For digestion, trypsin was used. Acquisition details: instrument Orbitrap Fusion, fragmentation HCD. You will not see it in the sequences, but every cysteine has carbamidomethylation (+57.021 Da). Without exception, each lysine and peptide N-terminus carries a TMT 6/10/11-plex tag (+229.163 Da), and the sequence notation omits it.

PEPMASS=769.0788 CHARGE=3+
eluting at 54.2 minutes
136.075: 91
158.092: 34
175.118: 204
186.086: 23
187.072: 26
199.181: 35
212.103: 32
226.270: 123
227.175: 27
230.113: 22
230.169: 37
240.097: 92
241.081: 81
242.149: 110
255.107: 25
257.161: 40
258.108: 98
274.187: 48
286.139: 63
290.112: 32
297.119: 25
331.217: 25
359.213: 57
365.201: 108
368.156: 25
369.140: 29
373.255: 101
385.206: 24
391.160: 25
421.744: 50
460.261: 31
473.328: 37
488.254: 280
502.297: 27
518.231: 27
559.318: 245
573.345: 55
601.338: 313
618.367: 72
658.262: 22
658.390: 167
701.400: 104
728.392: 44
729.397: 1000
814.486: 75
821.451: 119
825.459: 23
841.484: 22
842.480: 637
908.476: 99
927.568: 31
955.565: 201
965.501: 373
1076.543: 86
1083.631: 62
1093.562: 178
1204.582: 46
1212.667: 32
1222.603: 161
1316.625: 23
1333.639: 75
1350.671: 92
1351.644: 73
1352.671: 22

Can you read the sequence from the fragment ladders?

For precursor m/z 769.0788 and charge 3+: neutral mass 2304.215 Da.

y ladder, read from the C-terminal end, beginning with water plus a proton (19.018):
y1 175.118: +156.100 = R
y2 274.187: +99.069 = V
y3 373.255: +99.068 = V
y4 502.297: +129.042 = E
y5 559.318: +57.021 = G
y6 658.390: +99.072 = V
y7 821.451: +163.061 = Y
y8 908.476: +87.025 = S
y9 965.501: +57.025 = G
y10 1093.562: +128.061 = Q
y11 1222.603: +129.041 = E
y12 1350.671: +128.068 = Q
Last y -> MH+ (whole peptide): 954.55 = unidentified residues

Take a proton (1.007) as the start and read the b series from the N-terminus:
b1 359.213: +358.206 = E with the terminal +229.16
b2 488.254: +129.041 = E
b3 601.338: +113.084 = L/I
b4 729.397: +128.059 = Q
b5 842.480: +113.083 = L/I
b6 955.565: +113.085 = L/I
b7 1083.631: +128.066 = Q
b8 1212.667: +129.036 = E

It matches EELQLLQEQGSYVGEVVR, which is 2304.216 Da by calculation. These steps cannot tell L from I.

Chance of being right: 99%
Annotated peaks: 729.397 = b(4) | 842.480 = b(5) | 965.501 = y(9) | 601.338 = b(3) | 488.254 = b(2) | 559.318 = y(5) | 175.118 = y(1) | 955.565 = b(6) | 1093.562 = y(10) | 658.390 = y(6) | 1222.603 = y(11) | 821.451 = y(7) | 242.149 = internal LQ | 701.400 = a(4) | 373.255 = y(3) | 908.476 = y(8) | 258.108 = internal QE | 240.097 = internal QE-H2O | 1350.671 = y(12) | 136.075 = Y immonium | 1076.543 = y(10)-NH3 | 1333.639 = y(12)-NH3 | 814.486 = a(5) | 286.139 = internal VGE | 1083.631 = b(7) | 359.213 = b(1) | 573.345 = a(3) | 274.187 = y(2) | 1204.582 = y(11)-H2O | 257.161 = y(2)-NH3 | 230.169 = tag ion | 199.181 = internal LL-CO | 158.092 = y(1)-NH3 | 1212.667 = b(8) | 927.568 = a(6) | 460.261 = a(2) | 502.297 = y(4) | 227.175 = internal LL | 187.072 = internal GE | 331.217 = a(1) | 385.206 = internal VGEV | 825.459 = b(5)-NH3 | 186.086 = internal QG | 230.113 = internal QE-CO